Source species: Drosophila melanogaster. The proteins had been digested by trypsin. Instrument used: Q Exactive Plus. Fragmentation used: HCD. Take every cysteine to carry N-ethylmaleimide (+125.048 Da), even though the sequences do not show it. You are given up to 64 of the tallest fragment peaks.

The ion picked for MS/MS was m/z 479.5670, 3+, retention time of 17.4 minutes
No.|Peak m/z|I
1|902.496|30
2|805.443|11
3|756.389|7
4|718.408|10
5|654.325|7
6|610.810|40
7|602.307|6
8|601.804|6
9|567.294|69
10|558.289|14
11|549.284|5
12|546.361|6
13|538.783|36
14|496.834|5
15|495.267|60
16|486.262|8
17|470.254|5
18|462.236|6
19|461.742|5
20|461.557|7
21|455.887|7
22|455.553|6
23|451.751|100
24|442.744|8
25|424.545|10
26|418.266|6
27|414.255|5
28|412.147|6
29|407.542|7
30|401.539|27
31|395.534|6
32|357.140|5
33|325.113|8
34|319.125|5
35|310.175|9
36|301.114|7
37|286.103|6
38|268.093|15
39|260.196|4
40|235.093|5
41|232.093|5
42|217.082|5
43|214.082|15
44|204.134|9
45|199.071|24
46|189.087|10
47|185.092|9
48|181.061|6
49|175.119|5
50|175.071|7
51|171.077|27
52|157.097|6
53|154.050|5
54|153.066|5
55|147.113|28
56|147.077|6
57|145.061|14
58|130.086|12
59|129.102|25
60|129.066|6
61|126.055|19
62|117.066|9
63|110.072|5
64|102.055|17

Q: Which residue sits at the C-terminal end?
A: It is lysine (K).

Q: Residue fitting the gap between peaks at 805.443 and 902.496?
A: The gap comes to 97.053. The residue that fits is proline (P), residue mass 97.053.

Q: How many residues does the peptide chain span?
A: A total of 15 residues.

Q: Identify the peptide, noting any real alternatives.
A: ESSGSSPSGDKSAIK (0.99)

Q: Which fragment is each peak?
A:
451.751: y9²⁺
567.294: y12²⁺
495.267: y10²⁺
610.810: y13²⁺
538.783: y11²⁺
902.496: y9
147.113: y1
129.102: y1-H2O
199.071: b2-H2O
102.055: a1
214.082: internal-SSG-H2O
558.289: y12-H2O²⁺
145.061: internal-SG
130.086: y1-NH3
805.443: y8
189.087: a2
718.408: y7
185.092: internal-SP
117.066: internal-SG-CO
442.744: y9-H2O²⁺
486.262: y10-H2O²⁺
407.542: y13³⁺
175.071: internal-SS
654.325: y14²⁺
147.077: internal-SS-CO
602.307: y13-H2O²⁺+i
418.266: y4
157.097: internal-SP-CO
286.103: b3-H2O
601.804: y13-H2O²⁺
546.361: y5
232.093: internal-SSG
357.140: internal-PSGD
319.125: internal-SSGS
217.082: b2
260.196: y2